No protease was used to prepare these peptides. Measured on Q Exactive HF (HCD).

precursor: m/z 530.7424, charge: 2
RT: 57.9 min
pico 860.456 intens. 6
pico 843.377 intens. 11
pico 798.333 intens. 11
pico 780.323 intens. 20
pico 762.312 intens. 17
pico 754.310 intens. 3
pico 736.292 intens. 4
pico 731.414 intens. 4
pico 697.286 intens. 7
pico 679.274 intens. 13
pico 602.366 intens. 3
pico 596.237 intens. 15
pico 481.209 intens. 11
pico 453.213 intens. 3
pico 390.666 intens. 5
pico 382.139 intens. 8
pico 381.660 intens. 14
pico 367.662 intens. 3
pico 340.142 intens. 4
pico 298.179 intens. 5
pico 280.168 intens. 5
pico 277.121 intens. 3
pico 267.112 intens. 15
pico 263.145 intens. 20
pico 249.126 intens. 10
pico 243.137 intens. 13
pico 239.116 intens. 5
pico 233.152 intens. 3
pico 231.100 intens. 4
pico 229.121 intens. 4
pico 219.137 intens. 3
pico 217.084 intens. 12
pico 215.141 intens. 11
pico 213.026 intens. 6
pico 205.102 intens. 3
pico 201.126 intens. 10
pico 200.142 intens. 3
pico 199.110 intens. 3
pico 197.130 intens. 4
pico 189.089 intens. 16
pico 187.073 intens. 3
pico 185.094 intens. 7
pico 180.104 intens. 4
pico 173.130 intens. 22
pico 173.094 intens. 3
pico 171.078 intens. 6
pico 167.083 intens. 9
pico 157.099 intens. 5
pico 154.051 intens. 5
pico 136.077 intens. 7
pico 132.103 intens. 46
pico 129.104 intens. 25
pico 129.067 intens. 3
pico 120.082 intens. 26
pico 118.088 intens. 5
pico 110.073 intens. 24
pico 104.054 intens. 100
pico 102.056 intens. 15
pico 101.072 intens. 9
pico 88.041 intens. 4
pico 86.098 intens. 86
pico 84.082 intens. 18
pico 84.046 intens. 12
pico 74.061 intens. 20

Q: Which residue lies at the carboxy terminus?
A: That is leucine or isoleucine (L/I).

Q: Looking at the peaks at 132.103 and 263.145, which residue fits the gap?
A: The observed gap, 131.042, agrees with the residue mass of methionine (M), 131.040.

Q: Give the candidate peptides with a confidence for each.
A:
* HEDVDTTML (high, 99%)

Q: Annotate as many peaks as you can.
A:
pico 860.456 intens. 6 n/a
pico 843.377 intens. 11 n/a
pico 798.333 intens. 11 b7
pico 780.323 intens. 20 b7-H2O
pico 762.312 intens. 17 n/a
pico 754.310 intens. 3 n/a
pico 736.292 intens. 4 n/a
pico 731.414 intens. 4 n/a
pico 697.286 intens. 7 b6
pico 679.274 intens. 13 b6-H2O
pico 602.366 intens. 3 n/a
pico 596.237 intens. 15 b5
pico 481.209 intens. 11 b4
pico 453.213 intens. 3 a4
pico 390.666 intens. 5 b7-H2O^2
pico 382.139 intens. 8 b3
pico 381.660 intens. 14 n/a
pico 367.662 intens. 3 n/a
pico 340.142 intens. 4 b6-H2O^2
pico 298.179 intens. 5 n/a
pico 280.168 intens. 5 n/a
pico 277.121 intens. 3 n/a
pico 267.112 intens. 15 b2
pico 263.145 intens. 20 y2
pico 249.126 intens. 10 n/a
pico 243.137 intens. 13 n/a
pico 239.116 intens. 5 a2
pico 233.152 intens. 3 n/a
pico 231.100 intens. 4 n/a
pico 229.121 intens. 4 n/a
pico 219.137 intens. 3 n/a
pico 217.084 intens. 12 int. DT
pico 215.141 intens. 11 n/a
pico 213.026 intens. 6 n/a
pico 205.102 intens. 3 n/a
pico 201.126 intens. 10 n/a
pico 200.142 intens. 3 n/a
pico 199.110 intens. 3 n/a
pico 197.130 intens. 4 n/a
pico 189.089 intens. 16 int. DT-CO
pico 187.073 intens. 3 n/a
pico 185.094 intens. 7 n/a
pico 180.104 intens. 4 n/a
pico 173.130 intens. 22 n/a
pico 173.094 intens. 3 n/a
pico 171.078 intens. 6 n/a
pico 167.083 intens. 9 n/a
pico 157.099 intens. 5 n/a
pico 154.051 intens. 5 n/a
pico 136.077 intens. 7 n/a
pico 132.103 intens. 46 y1
pico 129.104 intens. 25 n/a
pico 129.067 intens. 3 n/a
pico 120.082 intens. 26 n/a
pico 118.088 intens. 5 n/a
pico 110.073 intens. 24 immonium H
pico 104.054 intens. 100 immonium M
pico 102.056 intens. 15 immonium E
pico 101.072 intens. 9 n/a
pico 88.041 intens. 4 immonium D
pico 86.098 intens. 86 immonium L/I
pico 84.082 intens. 18 n/a
pico 84.046 intens. 12 immonium E-H2O
pico 74.061 intens. 20 immonium T

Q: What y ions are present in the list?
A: y1 and y2.

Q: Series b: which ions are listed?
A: b2, b3, b4, b5, b6 and b7.